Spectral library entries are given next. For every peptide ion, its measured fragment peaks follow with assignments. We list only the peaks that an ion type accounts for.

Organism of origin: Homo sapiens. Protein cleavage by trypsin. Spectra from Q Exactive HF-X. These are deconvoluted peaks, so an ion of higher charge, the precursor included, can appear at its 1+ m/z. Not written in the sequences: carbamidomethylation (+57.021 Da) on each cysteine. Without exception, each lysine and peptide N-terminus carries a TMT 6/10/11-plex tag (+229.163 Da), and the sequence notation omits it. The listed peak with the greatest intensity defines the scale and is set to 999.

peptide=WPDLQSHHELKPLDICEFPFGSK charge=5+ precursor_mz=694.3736
(101.071 106) (Q immonium), (102.055 195) (E immonium), (110.072 500) (H immonium), (120.081 999) (F immonium), (133.043 121) (C(cam) immonium), (217.134 239) (FP-CO internal), (230.171 788) (whole tag), (245.129 85) (FP internal), (326.172 98) (PDL internal), (376.277 404) (y1)
(416.251 180) (b1), (463.310 160) (y2), (520.331 677) (y3), (628.331 171) (b3), (667.401 374) (y4), (764.454 583) (y5), (869.472 105) (b5), (956.508 96) (b6), (1093.567 115) (b7), (1230.626 81) (b8)
(1359.670 157) (b9), (1830.013 527) (b11), (2155.179 797) (b14), (2268.266 213) (b15)
Match probability: 0.99

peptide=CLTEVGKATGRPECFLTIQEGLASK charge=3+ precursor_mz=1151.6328
(230.171 999) (whole tag), (362.207 158) (a1), (376.277 321) (y1), (390.202 380) (b1), (463.309 326) (y2), (503.286 132) (b2), (534.347 272) (y3), (604.335 107) (b3), (704.453 285) (y5), (733.378 250) (b4)
(832.446 98) (b5), (833.497 120) (y6), (961.555 163) (y7), (1631.935 169) (b11), (1858.030 108) (b13), (2362.248 108) (b17-NH3), (2621.434 220) (y20)
Match probability: 0.99

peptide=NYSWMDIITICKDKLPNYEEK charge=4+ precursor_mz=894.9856
(136.076 71) (Y immonium), (159.092 140) (W immonium), (212.104 73) (PN internal), (230.171 999) (whole tag), (247.075 65) (MD internal), (316.219 64) (a1), (344.214 241) (b1), (376.277 262) (y1), (479.283 81) (a2), (505.319 151) (y2)
(507.278 142) (b2), (594.310 238) (b3), (634.363 100) (y3), (780.390 201) (b4), (797.425 98) (y4), (1008.523 510) (y6), (1026.458 583) (b6), (1121.607 67) (y7), (1139.543 80) (b7), (1252.625 68) (b8)
(1478.867 243) (y8), (2099.077 167) (b13), (2111.185 208) (y11), (2224.267 113) (y12), (2325.320 266) (y13), (2438.402 67) (y14), (2456.335 203) (b14), (2541.426 121) (a15), (2551.490 103) (y15), (2569.419 186) (b15)
(2780.519 75) (b17), (3576.934 745) (prec)
Match probability: 0.99

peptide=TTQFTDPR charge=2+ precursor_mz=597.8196
(158.093 38) (y1-NH3), (175.119 339) (y1), (230.171 583) (whole tag), (254.162 39) (y2-H2O), (255.146 80) (y2-NH3), (272.173 999) (y2), (303.224 38) (a1), (331.219 90) (b1), (432.266 36) (b2), (560.326 65) (b3)
(707.395 29) (b4), (923.470 188) (b6)
Match probability: 0.99